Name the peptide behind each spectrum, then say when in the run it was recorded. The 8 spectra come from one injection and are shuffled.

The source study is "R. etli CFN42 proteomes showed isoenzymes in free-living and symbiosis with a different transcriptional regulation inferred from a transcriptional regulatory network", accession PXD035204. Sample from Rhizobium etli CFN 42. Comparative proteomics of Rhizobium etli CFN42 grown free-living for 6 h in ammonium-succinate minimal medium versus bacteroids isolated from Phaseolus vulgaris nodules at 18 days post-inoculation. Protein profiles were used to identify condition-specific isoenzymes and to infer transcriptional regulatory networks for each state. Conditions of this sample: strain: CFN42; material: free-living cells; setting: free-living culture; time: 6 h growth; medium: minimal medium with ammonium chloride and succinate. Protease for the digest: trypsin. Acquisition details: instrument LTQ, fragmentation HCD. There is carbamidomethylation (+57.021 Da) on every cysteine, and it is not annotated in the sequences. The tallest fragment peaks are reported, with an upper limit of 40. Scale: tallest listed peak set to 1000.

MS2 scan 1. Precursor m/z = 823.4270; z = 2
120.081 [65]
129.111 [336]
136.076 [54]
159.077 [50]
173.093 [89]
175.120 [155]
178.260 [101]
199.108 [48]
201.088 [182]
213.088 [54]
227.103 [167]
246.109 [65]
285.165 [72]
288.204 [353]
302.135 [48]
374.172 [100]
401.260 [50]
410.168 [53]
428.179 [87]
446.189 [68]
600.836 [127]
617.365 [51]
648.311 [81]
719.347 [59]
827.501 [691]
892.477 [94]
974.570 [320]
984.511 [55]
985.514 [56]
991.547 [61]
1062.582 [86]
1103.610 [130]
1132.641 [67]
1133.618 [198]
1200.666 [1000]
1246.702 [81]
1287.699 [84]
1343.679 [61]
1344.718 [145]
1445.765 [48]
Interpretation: AETGSPEFPLTLDLR, 0.99
Explained peaks:
120.081 [65] [immonium F]
129.111 [336] [unknown]
136.076 [54] [unknown]
159.077 [50] [int TG]
173.093 [89] [a2]
175.120 [155] [y1]
178.260 [101] [unknown]
199.108 [48] [int PE-CO]
201.088 [182] [b2]
213.088 [54] [unknown]
227.103 [167] [int PE]
246.109 [65] [int TGS]
285.165 [72] [unknown]
288.204 [353] [y2]
302.135 [48] [b3]
374.172 [100] [int PEF]
401.260 [50] [unknown]
410.168 [53] [unknown]
428.179 [87] [b5-H2O]
446.189 [68] [b5]
600.836 [127] [y10^2+]
617.365 [51] [y5]
648.311 [81] [unknown]
719.347 [59] [unknown]
827.501 [691] [y7]
892.477 [94] [unknown]
974.570 [320] [y8]
984.511 [55] [unknown]
985.514 [56] [unknown]
991.547 [61] [unknown]
1062.582 [86] [unknown]
1103.610 [130] [y9]
1132.641 [67] [unknown]
1133.618 [198] [unknown]
1200.666 [1000] [y10]
1246.702 [81] [unknown]
1287.699 [84] [y11]
1343.679 [61] [unknown]
1344.718 [145] [y12]
1445.765 [48] [y13]
Elution time: 157.1 minutes

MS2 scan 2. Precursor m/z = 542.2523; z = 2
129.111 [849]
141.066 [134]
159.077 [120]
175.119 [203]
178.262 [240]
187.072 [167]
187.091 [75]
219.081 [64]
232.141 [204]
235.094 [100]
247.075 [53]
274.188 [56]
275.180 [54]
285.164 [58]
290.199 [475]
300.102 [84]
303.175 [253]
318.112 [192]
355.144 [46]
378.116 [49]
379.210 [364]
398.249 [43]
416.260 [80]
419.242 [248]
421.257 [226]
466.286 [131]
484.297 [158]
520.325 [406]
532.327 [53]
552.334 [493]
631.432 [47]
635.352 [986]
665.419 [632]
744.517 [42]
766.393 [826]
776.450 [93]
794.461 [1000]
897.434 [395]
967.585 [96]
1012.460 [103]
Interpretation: ADMMDVFVR, 0.99
Explained peaks:
129.111 [849] [unknown]
141.066 [134] [unknown]
159.077 [120] [a2]
175.119 [203] [y1]
178.262 [240] [unknown]
187.072 [167] [b2]
187.091 [75] [unknown]
219.081 [64] [unknown]
232.141 [204] [unknown]
235.094 [100] [unknown]
247.075 [53] [unknown]
274.188 [56] [y2]
275.180 [54] [unknown]
285.164 [58] [unknown]
290.199 [475] [unknown]
300.102 [84] [b3-H2O]
303.175 [253] [unknown]
318.112 [192] [b3]
355.144 [46] [unknown]
378.116 [49] [int DMM]
379.210 [364] [unknown]
398.249 [43] [unknown]
416.260 [80] [unknown]
419.242 [248] [unknown]
421.257 [226] [y3]
466.286 [131] [unknown]
484.297 [158] [unknown]
520.325 [406] [y4]
532.327 [53] [unknown]
552.334 [493] [unknown]
631.432 [47] [unknown]
635.352 [986] [y5]
665.419 [632] [unknown]
744.517 [42] [unknown]
766.393 [826] [y6]
776.450 [93] [unknown]
794.461 [1000] [unknown]
897.434 [395] [y7]
967.585 [96] [unknown]
1012.460 [103] [y8]
Elution time: 131.8 minutes

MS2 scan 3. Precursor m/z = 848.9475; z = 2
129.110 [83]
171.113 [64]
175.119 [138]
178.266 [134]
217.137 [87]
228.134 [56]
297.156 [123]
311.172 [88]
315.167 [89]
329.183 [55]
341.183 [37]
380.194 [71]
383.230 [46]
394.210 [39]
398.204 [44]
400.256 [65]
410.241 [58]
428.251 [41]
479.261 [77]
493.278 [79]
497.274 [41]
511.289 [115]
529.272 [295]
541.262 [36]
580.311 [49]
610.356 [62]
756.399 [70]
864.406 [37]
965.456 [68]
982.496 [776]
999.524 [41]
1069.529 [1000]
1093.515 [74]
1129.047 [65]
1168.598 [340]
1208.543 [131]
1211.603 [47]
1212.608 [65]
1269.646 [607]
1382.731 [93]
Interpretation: VAGSITVSPENIPGAER, 0.99
Explained peaks:
129.110 [83] [unknown]
171.113 [64] [b2]
175.119 [138] [y1]
178.266 [134] [unknown]
217.137 [87] [unknown]
228.134 [56] [b3]
297.156 [123] [b4-H2O]
311.172 [88] [unknown]
315.167 [89] [b4]
329.183 [55] [int AGSI]
341.183 [37] [unknown]
380.194 [71] [unknown]
383.230 [46] [unknown]
394.210 [39] [unknown]
398.204 [44] [unknown]
400.256 [65] [a5]
410.241 [58] [b5-H2O]
428.251 [41] [b5]
479.261 [77] [unknown]
493.278 [79] [unknown]
497.274 [41] [unknown]
511.289 [115] [b6-H2O]
529.272 [295] [y5]
541.262 [36] [unknown]
580.311 [49] [unknown]
610.356 [62] [b7-H2O]
756.399 [70] [y7]
864.406 [37] [unknown]
965.456 [68] [unknown]
982.496 [776] [y9]
999.524 [41] [unknown]
1069.529 [1000] [y10]
1093.515 [74] [unknown]
1129.047 [65] [unknown]
1168.598 [340] [unknown]
1208.543 [131] [unknown]
1211.603 [47] [unknown]
1212.608 [65] [unknown]
1269.646 [607] [y12]
1382.731 [93] [y13]
Elution time: 106.0 minutes

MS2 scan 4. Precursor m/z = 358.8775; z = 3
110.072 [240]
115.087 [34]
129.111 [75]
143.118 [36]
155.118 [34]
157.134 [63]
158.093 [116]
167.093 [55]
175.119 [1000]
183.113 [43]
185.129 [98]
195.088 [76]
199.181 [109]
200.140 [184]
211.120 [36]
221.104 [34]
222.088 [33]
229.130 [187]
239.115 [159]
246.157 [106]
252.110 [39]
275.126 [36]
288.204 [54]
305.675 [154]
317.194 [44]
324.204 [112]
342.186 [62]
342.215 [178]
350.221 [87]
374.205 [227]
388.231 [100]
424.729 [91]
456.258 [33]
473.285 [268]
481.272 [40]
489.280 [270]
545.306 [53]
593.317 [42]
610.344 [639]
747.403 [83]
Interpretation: ILTHHNALR, 0.99
Explained peaks:
110.072 [240] [immonium H]
115.087 [34] [unknown]
129.111 [75] [unknown]
143.118 [36] [unknown]
155.118 [34] [unknown]
157.134 [63] [int AL-CO]
158.093 [116] [y1-NH3]
167.093 [55] [unknown]
175.119 [1000] [y1]
183.113 [43] [unknown]
185.129 [98] [int AL]
195.088 [76] [unknown]
199.181 [109] [a2]
200.140 [184] [unknown]
211.120 [36] [int TH-CO]
221.104 [34] [int TH-H2O]
222.088 [33] [unknown]
229.130 [187] [unknown]
239.115 [159] [int TH]
246.157 [106] [unknown]
252.110 [39] [int HN]
275.126 [36] [int HH]
288.204 [54] [y2]
305.675 [154] [y5^2+]
317.194 [44] [unknown]
324.204 [112] [unknown]
342.186 [62] [unknown]
342.215 [178] [y3-NH3]
350.221 [87] [unknown]
374.205 [227] [y6^2+]
388.231 [100] [unknown]
424.729 [91] [y7^2+]
456.258 [33] [y4-NH3]
473.285 [268] [y4]
481.272 [40] [y8^2+]
489.280 [270] [unknown]
545.306 [53] [unknown]
593.317 [42] [y5-NH3]
610.344 [639] [y5]
747.403 [83] [y6]
Elution time: 31.1 minutes

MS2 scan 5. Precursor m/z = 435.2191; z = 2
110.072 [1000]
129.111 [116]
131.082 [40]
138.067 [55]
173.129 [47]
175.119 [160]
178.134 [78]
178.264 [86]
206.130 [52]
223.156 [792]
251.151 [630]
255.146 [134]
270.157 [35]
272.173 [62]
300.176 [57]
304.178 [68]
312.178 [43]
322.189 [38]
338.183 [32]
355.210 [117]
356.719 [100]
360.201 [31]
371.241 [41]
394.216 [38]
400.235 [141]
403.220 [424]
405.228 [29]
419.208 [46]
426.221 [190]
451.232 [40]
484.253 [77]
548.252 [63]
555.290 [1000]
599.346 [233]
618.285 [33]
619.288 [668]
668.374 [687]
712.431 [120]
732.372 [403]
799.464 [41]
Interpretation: HLAEM[Oxidation]PR, 0.99
Explained peaks:
110.072 [1000] [immonium H]
129.111 [116] [unknown]
131.082 [40] [unknown]
138.067 [55] [unknown]
173.129 [47] [unknown]
175.119 [160] [y1]
178.134 [78] [unknown]
178.264 [86] [unknown]
206.130 [52] [unknown]
223.156 [792] [a2]
251.151 [630] [b2]
255.146 [134] [y2-NH3]
270.157 [35] [unknown]
272.173 [62] [y2]
300.176 [57] [unknown]
304.178 [68] [b3-H2O]
312.178 [43] [unknown]
322.189 [38] [b3]
338.183 [32] [unknown]
355.210 [117] [y3-CH4SO]
356.719 [100] [unknown]
360.201 [31] [unknown]
371.241 [41] [unknown]
394.216 [38] [unknown]
400.235 [141] [unknown]
403.220 [424] [prec-CH4SO^2+]
405.228 [29] [unknown]
419.208 [46] [y3]
426.221 [190] [unknown]
451.232 [40] [b4]
484.253 [77] [y4-CH4SO]
548.252 [63] [y4]
555.290 [1000] [y5-CH4SO]
599.346 [233] [unknown]
618.285 [33] [unknown]
619.288 [668] [y5]
668.374 [687] [y6-CH4SO]
712.431 [120] [unknown]
732.372 [403] [y6]
799.464 [41] [unknown]
Elution time: 27.2 minutes

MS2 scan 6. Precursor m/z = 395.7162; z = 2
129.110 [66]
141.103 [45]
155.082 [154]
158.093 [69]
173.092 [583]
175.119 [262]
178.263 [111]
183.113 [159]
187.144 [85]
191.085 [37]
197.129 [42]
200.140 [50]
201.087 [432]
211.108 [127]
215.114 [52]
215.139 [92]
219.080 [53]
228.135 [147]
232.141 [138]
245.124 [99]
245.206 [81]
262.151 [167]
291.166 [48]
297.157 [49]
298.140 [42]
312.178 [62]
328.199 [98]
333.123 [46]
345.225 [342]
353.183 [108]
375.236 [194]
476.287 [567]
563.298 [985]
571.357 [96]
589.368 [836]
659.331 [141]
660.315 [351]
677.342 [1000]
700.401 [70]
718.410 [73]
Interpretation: INSMLGR, 0.99
Explained peaks:
129.110 [66] [unknown]
141.103 [45] [unknown]
155.082 [154] [unknown]
158.093 [69] [y1-NH3]
173.092 [583] [unknown]
175.119 [262] [y1]
178.263 [111] [unknown]
183.113 [159] [unknown]
187.144 [85] [unknown]
191.085 [37] [int SM-CO]
197.129 [42] [unknown]
200.140 [50] [a2]
201.087 [432] [unknown]
211.108 [127] [b2-NH3]
215.114 [52] [y2-NH3]
215.139 [92] [unknown]
219.080 [53] [int SM]
228.135 [147] [b2]
232.141 [138] [y2]
245.124 [99] [unknown]
245.206 [81] [unknown]
262.151 [167] [unknown]
291.166 [48] [unknown]
297.157 [49] [b3-H2O]
298.140 [42] [b3-NH3]
312.178 [62] [unknown]
328.199 [98] [y3-NH3]
333.123 [46] [int NSM]
345.225 [342] [y3]
353.183 [108] [unknown]
375.236 [194] [unknown]
476.287 [567] [unknown]
563.298 [985] [y5]
571.357 [96] [unknown]
589.368 [836] [unknown]
659.331 [141] [y6-H2O]
660.315 [351] [y6-NH3]
677.342 [1000] [y6]
700.401 [70] [unknown]
718.410 [73] [unknown]
Elution time: 49.8 minutes

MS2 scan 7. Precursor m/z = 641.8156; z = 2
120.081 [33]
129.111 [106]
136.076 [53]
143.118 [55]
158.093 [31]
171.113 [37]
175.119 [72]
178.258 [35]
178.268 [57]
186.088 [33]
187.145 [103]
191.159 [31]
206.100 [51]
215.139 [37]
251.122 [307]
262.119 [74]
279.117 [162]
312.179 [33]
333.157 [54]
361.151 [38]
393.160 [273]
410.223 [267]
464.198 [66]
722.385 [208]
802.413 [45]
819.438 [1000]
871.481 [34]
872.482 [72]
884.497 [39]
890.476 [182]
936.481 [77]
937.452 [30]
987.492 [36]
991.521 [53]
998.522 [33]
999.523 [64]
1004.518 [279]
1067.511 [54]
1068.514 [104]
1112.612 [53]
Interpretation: MFNAPPSTVYR, 0.99
Explained peaks:
120.081 [33] [immonium F]
129.111 [106] [unknown]
136.076 [53] [immonium Y]
143.118 [55] [unknown]
158.093 [31] [y1-NH3]
171.113 [37] [unknown]
175.119 [72] [y1]
178.258 [35] [unknown]
178.268 [57] [unknown]
186.088 [33] [int NA]
187.145 [103] [unknown]
191.159 [31] [unknown]
206.100 [51] [unknown]
215.139 [37] [unknown]
251.122 [307] [a2]
262.119 [74] [int FN]
279.117 [162] [b2]
312.179 [33] [unknown]
333.157 [54] [int FNA]
361.151 [38] [unknown]
393.160 [273] [b3]
410.223 [267] [y7^2+]
464.198 [66] [b4]
722.385 [208] [y6]
802.413 [45] [y7-NH3]
819.438 [1000] [y7]
871.481 [34] [unknown]
872.482 [72] [unknown]
884.497 [39] [unknown]
890.476 [182] [y8]
936.481 [77] [unknown]
937.452 [30] [unknown]
987.492 [36] [y9-NH3]
991.521 [53] [unknown]
998.522 [33] [unknown]
999.523 [64] [unknown]
1004.518 [279] [y9]
1067.511 [54] [unknown]
1068.514 [104] [unknown]
1112.612 [53] [unknown]
Elution time: 89.3 minutes

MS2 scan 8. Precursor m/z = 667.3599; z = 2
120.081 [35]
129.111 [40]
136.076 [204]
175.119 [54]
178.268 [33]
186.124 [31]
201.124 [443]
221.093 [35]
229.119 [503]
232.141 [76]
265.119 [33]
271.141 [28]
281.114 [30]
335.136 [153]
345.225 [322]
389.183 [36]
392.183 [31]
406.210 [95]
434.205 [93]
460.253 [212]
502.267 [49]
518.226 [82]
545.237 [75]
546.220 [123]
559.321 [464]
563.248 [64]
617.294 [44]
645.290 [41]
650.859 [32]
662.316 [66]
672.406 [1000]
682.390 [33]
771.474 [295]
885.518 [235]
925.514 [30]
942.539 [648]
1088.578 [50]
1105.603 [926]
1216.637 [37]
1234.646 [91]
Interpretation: VEYGNVIVDLGR, 0.99
Explained peaks:
120.081 [35] [unknown]
129.111 [40] [unknown]
136.076 [204] [immonium Y]
175.119 [54] [y1]
178.268 [33] [unknown]
186.124 [31] [unknown]
201.124 [443] [a2]
221.093 [35] [int YG]
229.119 [503] [b2]
232.141 [76] [y2]
265.119 [33] [unknown]
271.141 [28] [int GNV]
281.114 [30] [unknown]
335.136 [153] [int YGN]
345.225 [322] [y3]
389.183 [36] [unknown]
392.183 [31] [b3]
406.210 [95] [unknown]
434.205 [93] [int YGNV]
460.253 [212] [y4]
502.267 [49] [unknown]
518.226 [82] [unknown]
545.237 [75] [b5-H2O]
546.220 [123] [b5-NH3]
559.321 [464] [y5]
563.248 [64] [b5]
617.294 [44] [unknown]
645.290 [41] [b6-NH3]
650.859 [32] [unknown]
662.316 [66] [b6]
672.406 [1000] [y6]
682.390 [33] [unknown]
771.474 [295] [y7]
885.518 [235] [y8]
925.514 [30] [y9-NH3]
942.539 [648] [y9]
1088.578 [50] [y10-NH3]
1105.603 [926] [y10]
1216.637 [37] [y11-H2O]
1234.646 [91] [y11]
Elution time: 130.8 minutes